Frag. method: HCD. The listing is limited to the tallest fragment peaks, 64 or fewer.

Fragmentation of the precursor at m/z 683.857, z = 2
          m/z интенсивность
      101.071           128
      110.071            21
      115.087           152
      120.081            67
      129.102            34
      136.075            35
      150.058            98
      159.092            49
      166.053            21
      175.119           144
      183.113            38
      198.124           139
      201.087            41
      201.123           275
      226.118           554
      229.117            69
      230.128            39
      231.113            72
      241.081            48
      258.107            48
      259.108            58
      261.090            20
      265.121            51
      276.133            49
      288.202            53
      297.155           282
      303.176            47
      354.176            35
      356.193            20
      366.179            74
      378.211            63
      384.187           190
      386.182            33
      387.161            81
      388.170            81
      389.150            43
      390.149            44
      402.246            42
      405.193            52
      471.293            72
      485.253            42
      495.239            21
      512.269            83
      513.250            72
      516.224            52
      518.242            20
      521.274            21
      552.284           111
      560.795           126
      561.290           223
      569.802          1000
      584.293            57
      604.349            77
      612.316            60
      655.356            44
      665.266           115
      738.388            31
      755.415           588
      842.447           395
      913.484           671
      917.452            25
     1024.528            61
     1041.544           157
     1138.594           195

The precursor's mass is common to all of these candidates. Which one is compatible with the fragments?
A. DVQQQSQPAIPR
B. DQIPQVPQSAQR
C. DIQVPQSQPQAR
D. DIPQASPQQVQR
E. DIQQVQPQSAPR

D, namely DIPQASPQQVQR. Looking at matched b and y ions, we get 1 for A, 3 for B, 4 for C, 12 for D and 6 for E.

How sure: 0.99
Fragment matches:
101.071  Q immonium
175.119  y1
198.124  int. PQ-CO
201.123  a2
226.118  int. PQ
229.117  b2
297.155  int. PQA
303.176  y2
354.176  int. PQQ
356.193  int. QQV
378.211  y6++
384.187  int. PQAS
402.246  y3
512.269  y9-H2O++
521.274  y9++
560.795  y10-H2O++
561.290  y10-NH3++
569.802  y10++
738.388  y6-NH3
755.415  y6
842.447  y7
913.484  y8
1041.544  y9
1138.594  y10